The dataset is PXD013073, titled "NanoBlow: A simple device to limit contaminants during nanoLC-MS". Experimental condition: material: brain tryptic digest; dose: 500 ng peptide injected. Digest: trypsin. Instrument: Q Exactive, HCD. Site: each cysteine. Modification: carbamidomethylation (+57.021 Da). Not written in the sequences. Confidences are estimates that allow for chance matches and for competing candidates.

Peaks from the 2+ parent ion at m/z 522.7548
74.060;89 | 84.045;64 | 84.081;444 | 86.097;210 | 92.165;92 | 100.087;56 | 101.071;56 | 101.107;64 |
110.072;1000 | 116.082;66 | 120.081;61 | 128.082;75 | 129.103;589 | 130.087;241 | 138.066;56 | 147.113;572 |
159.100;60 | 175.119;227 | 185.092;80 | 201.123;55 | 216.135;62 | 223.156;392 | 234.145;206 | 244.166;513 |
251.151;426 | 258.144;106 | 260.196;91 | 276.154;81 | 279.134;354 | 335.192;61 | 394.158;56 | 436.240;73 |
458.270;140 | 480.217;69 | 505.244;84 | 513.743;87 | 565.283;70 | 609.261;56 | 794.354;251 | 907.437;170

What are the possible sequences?
HLNDETTSK (very high, 99%)

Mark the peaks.
74.060 is immonium T; 84.045 is immonium E-H2O; 84.081 is immonium K-NH3; 86.097 is immonium L/I; 101.107 is immonium K; 110.072 is immonium H; 129.103 is y1-H2O; 130.087 is y1-NH3; 147.113 is y1; 216.135 is y2-H2O; 223.156 is a2; 234.145 is y2; 251.151 is b2; 335.192 is y3; 436.240 is y4; 480.217 is b4; 513.743 is p-H2O(2+); 565.283 is y5; 609.261 is b5; 794.354 is y7; 907.437 is y8